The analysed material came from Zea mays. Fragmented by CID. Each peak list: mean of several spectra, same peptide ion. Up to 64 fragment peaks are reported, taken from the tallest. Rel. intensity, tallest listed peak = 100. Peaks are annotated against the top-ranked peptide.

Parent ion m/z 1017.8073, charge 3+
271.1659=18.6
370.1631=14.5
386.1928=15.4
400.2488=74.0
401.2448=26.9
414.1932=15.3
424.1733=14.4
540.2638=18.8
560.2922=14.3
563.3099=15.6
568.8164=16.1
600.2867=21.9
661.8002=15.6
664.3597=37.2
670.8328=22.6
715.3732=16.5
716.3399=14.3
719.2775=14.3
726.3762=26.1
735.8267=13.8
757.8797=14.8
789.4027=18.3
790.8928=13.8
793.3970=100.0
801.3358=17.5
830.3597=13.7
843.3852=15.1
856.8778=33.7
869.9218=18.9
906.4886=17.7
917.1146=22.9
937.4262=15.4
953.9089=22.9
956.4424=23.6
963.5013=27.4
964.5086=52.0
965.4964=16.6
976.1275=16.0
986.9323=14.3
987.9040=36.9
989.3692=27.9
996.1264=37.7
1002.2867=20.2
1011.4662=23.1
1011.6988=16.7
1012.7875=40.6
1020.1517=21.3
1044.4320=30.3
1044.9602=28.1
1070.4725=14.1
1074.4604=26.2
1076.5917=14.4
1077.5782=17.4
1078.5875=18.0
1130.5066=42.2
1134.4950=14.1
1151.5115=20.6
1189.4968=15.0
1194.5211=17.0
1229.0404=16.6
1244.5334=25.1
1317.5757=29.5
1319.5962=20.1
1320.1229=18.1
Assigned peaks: 400.2488 is y(4), 563.3099 is y(5), 664.3597 is y(6), 793.3970 is y(7), 906.4886 is y(8), 963.5013 is y(9), 1076.5917 is y(10), 726.3762 is y(13)^2, 790.8928 is y(14)^2, 1319.5962 is y(23)^2, 414.1932 is b(4), 1044.9602 is b(18)^2, 1194.5211 is b(21)^2, 1317.5757 is b(23)-H2O^2, 401.2448 is y(4) 13C, 1077.5782 is y(10) 13C, 1078.5875 is y(10) 13C2
Leading candidate: NN[+0.9840]AIVC[+57.0215]NIGHFDN[+0.9840]EIDM[+15.9949]LGLETYPGVK
ID confidence: very low
Competing matches: N[+0.9840]NAIVC[+57.0215]NIGHFDN[+0.9840]EIDM[+15.9949]LGLETYPGVK [very low]; NN[+0.9840]AIVC[+57.0215]N[+0.9840]IGHFDNEIDM[+15.9949]LGLETYPGVK [very low]; N[+0.9840]NAIVC[+57.0215]N[+0.9840]IGHFDNEIDM[+15.9949]LGLETYPGVK [very low]
The doubt is over which residue is modified.